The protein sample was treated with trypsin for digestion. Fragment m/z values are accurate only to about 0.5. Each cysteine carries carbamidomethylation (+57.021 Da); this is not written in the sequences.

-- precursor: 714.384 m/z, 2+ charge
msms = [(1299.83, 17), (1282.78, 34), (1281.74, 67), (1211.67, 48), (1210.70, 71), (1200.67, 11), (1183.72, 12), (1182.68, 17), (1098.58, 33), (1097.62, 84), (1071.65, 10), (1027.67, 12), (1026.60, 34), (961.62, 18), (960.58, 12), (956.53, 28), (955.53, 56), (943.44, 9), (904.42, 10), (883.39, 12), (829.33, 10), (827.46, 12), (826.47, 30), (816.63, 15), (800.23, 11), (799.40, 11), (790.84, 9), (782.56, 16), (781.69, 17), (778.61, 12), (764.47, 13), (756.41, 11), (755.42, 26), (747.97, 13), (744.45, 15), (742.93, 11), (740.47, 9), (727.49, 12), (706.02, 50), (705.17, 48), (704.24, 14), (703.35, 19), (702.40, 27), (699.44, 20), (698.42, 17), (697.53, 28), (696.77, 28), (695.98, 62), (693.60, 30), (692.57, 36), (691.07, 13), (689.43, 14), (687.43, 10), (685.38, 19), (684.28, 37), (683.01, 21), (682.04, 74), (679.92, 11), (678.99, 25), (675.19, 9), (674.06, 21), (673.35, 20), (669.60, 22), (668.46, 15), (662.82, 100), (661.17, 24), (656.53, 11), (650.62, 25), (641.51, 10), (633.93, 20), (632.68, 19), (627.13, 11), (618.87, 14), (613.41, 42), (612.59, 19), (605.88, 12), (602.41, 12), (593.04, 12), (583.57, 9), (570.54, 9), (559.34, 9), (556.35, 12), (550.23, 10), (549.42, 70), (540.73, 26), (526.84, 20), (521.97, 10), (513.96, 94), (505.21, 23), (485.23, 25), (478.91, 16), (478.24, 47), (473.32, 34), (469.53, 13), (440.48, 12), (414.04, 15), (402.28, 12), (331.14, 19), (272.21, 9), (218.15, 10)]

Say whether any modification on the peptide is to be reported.
Modifications to report: none.

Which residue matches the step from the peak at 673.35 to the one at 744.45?
The peaks are 71.10 apart, matching alanine (A) with residue mass 71.04.

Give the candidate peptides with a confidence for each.
#1 AREQAQAAEAALAK | 99%

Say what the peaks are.
- b_10++, 513.96
- b_11, 1097.62
- b_12, 1210.70
- b_11++, 549.42
- b_13, 1281.74
- b_9, 955.53
- b_12 M+1, 1211.67
- p-H2O++, 705.17
- b_6, 684.28
- b_13 M+1, 1282.78
- y_5, 473.32
- b_10, 1026.60
- b_11 M+1, 1098.58
- b_8, 826.47
- b_9 M+1, 956.53
- b_7, 755.42
- b_4, 485.23
- y_13++, 678.99
- y_7, 673.35
- b_6 M+1, 685.38
- y_12-H2O or a_12, 1182.68
- y_8, 744.45
- b_5, 556.35
- y_6, 602.41
- y_4, 402.28
- b_8 M+1, 827.46
- b_10 M+1, 1027.67
- y_8-NH3 or a_7, 727.49
- y_12, 1200.67
- b_7 M+1, 756.41
- y_11, 1071.65
- y_2, 218.15
- y_10, 943.44

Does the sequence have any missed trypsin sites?
The chain stayed uncut after R2, which makes 1.

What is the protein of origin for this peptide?
Uncharacterized protein (CHLRE_10g428050v5, A0A2K3D9M9), residues 770 to 783.

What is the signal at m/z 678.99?
The annotation at m/z 678.99 is y_13++, which stands for the last 13 residues (REQAQAAEAALAK), charge 2+.

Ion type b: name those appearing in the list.
b4, b5, b6, b7, b8, b9, b10, b11, b12 and b13.